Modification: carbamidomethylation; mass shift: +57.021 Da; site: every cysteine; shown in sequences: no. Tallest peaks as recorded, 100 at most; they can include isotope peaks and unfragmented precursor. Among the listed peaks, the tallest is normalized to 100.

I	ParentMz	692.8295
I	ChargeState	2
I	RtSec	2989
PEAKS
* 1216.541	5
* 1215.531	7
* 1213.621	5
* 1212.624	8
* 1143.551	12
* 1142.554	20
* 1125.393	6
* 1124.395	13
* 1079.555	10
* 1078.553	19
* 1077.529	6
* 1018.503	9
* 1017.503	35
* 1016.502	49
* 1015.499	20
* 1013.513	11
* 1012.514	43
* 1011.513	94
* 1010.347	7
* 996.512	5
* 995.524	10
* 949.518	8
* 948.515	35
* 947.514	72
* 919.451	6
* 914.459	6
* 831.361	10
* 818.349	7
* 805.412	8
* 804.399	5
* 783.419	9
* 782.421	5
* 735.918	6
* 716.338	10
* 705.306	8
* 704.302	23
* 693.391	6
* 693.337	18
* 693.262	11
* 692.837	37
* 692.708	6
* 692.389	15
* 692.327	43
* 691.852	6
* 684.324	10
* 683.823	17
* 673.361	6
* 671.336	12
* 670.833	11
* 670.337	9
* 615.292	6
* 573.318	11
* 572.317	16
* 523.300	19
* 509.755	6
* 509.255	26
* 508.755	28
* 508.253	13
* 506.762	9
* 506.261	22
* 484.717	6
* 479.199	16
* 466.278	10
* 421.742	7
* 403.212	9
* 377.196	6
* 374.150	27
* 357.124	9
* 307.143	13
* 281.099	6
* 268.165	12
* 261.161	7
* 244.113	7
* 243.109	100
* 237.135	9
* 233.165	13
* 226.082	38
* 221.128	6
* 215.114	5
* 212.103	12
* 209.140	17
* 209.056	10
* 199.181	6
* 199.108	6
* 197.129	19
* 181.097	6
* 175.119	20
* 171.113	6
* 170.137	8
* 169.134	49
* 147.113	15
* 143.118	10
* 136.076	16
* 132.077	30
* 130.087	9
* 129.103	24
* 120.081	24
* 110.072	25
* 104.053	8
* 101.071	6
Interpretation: NQMPMLM[+15.9949]GPPPR (99%)
Elemental formula: C58H97N17O16S3 | Monoisotopic mass: 1383.6461 Da | Precursor error: -1.2 ppm | Bond coverage: 8 of 11 | Species: Homo sapiens
Annotated peaks: 101.071 is Q immonium, 104.053 is M immonium, 175.119 is y1, 215.114 is a2, 226.082 is b2-NH3, 243.109 is b2, 244.113 is b2 iso1, 357.124 is b3-NH3, 374.150 is b3, 466.278 is y4, 506.261 is y9^2+, 506.762 is y9^2+ iso1, 523.300 is y5, 670.337 is y6, 683.823 is parent-H2O^2+, 684.324 is parent-H2O^2+ iso1, 783.419 is y7, 914.459 is y8, 947.514 is y9-CH4SO, 948.515 is y9-CH4SO iso1, 949.518 is y9-CH4SO iso2, 1011.513 is y9, 1012.514 is y9 iso1, 1013.513 is y9 iso2, 1078.553 is y10-CH4SO, 1079.555 is y10-CH4SO iso1, 1142.554 is y10, 1143.551 is y10 iso1

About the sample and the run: The sample is from Homo sapiens. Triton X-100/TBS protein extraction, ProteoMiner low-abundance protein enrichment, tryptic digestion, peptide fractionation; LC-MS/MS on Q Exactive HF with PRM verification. The sample: material: bladder tissue; method: LC-MS/MS, Q Exactive HF. The proteins were cleaved with trypsin. The peptide ions were fragmented by HCD.